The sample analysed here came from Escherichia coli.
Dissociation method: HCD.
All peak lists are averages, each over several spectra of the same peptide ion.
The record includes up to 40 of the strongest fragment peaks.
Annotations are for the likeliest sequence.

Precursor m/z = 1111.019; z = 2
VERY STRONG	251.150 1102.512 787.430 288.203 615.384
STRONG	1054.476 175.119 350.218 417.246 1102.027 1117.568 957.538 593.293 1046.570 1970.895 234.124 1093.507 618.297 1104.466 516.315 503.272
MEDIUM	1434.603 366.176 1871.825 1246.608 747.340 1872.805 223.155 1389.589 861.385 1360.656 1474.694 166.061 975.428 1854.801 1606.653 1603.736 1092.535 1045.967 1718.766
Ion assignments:
y1	175.119
y2	288.203
y3	417.246
y4	516.315
y5	615.384
y7	787.430
y9	957.538
y10	1117.568
y11	1246.608
y12	1360.656
y13	1474.694
y14	1603.736
y15	1718.766
y16	1871.825
y17	1970.895
y18^2+	1054.476
b2	251.150
b3	350.218
b4	503.272
b5	618.297
b6	747.340
b7	861.385
b8	975.428
b9	1104.466
b12	1434.603
b14	1606.653
y16-NH3	1854.801
y18-NH3^2+	1045.967
a2	223.155
prec-NH3^2+	1102.512
y16 isotope	1872.805
Call: LHVH(+15.99)DENNEC(+57.02)GIGDVVEIR (0.99)
Molecular formula: C91H145N29O34S
Bond coverage: 16 of 18
Source protein: Small ribosomal subunit protein uS17 (rpsQ, P0AG63)
Organism: Escherichia coli
Order not shown by the fragments: G11-I12, G13-D14